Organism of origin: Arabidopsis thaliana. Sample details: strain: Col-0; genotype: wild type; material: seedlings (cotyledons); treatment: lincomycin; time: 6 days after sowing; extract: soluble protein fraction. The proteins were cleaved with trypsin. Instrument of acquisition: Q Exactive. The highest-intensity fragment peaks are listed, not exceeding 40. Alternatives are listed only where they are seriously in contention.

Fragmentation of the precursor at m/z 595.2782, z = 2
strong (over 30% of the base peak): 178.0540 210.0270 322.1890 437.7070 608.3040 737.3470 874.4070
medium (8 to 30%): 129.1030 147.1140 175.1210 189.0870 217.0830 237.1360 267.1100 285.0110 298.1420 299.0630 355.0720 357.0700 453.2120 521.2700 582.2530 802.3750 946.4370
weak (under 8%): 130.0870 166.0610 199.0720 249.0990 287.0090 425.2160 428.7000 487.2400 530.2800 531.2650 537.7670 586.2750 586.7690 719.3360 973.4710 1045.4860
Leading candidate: DTVHESSSATR (very high, 99%)
Mods: none; Chemical formula: C46H76N16O21; Error: +4.0 ppm; Matched intensity: 59%; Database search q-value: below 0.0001; Order not fixed by the main ion series: S7-T10
Labelled peaks: {"175.1210": "y1", "189.0870": "a2", "199.0720": "b2-H2O", "217.0830": "b2", "237.1360": "internal-VH", "249.0990": "internal-HE-H2O", "267.1100": "internal-HE", "298.1420": "b3-H2O", "425.2160": "a4", "428.7000": "y8-H2O++", "437.7070": "y8++", "453.2120": "b4", "487.2400": "y9++", "521.2700": "y5", "537.7670": "y10++", "582.2530": "b5", "586.2750": "precursor-H2O++", "586.7690": "precursor-NH3++", "608.3040": "y6", "719.3360": "y7-H2O", "737.3470": "y7", "874.4070": "y8", "973.4710": "y9"}